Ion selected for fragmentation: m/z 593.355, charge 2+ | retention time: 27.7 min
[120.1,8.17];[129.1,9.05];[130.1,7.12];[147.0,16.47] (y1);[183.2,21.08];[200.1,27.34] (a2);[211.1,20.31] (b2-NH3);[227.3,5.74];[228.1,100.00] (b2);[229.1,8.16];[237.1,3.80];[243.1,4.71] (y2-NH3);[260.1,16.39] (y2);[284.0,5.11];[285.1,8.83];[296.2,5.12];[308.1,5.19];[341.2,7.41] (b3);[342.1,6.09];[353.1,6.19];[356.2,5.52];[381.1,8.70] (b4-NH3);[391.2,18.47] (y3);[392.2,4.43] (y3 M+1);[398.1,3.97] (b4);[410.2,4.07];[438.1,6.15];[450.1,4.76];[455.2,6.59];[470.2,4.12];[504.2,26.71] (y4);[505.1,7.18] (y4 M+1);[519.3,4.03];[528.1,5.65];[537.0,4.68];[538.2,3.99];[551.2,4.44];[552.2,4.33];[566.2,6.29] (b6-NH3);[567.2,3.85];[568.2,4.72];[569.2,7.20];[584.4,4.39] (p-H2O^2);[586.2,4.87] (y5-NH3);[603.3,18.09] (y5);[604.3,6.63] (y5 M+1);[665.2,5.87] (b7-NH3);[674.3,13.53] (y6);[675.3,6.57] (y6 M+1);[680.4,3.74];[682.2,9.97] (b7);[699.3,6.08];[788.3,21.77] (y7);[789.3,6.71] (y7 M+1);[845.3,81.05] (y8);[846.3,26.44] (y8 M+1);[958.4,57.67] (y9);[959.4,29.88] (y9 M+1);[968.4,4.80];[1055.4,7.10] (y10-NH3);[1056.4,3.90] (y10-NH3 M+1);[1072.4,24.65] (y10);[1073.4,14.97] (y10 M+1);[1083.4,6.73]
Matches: {"INLGNAVLMLK": "confident, 99%"}
Molecular formula: C53H96N14O14S
Calculated monoisotopic mass: 1184.6951 Da
Bond coverage: 10 of 10
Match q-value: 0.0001
From protein: RNA helicase (l(2)37Cb, Q9VIZ3)
Position in protein: 611-621
Species: Drosophila melanogaster

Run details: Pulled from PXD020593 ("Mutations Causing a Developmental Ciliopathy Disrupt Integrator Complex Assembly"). The study covers Drosophila melanogaster and Homo sapiens. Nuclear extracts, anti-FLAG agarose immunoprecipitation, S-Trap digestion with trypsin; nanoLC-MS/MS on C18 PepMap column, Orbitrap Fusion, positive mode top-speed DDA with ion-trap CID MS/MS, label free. The sample: strain: S2. Cleaved with trypsin. Recorded on Orbitrap Fusion. Fragments were measured at unit resolution, so match them within 0.5 m/z.